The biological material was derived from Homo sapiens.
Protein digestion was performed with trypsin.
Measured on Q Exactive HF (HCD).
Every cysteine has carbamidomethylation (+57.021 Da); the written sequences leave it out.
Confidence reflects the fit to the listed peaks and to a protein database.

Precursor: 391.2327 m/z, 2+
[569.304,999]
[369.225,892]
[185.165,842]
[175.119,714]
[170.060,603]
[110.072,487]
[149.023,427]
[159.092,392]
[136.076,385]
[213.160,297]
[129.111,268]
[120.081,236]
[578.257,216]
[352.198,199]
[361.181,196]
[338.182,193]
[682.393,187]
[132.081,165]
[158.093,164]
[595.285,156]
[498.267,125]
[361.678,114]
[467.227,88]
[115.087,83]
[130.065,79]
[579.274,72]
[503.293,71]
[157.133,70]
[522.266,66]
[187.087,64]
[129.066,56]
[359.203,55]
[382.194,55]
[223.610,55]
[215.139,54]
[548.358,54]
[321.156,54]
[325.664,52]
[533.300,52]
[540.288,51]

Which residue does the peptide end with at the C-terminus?
The residue is arginine (R).

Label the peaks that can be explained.
y1 +R 175.119 | y3 +PP 369.225 | y4 +E 498.267 | y5 +A 569.304 | y6 +L 682.393 | b2 +VL 213.160 | y1-NH3 158.093 | y3-NH3 352.198 | a2 185.165

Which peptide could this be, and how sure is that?
VLAEPPR
Estimated probability: 98%
Competing matches: n/a

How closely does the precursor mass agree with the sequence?
Calculated m/z 391.2320 implies an error of +1.9 ppm.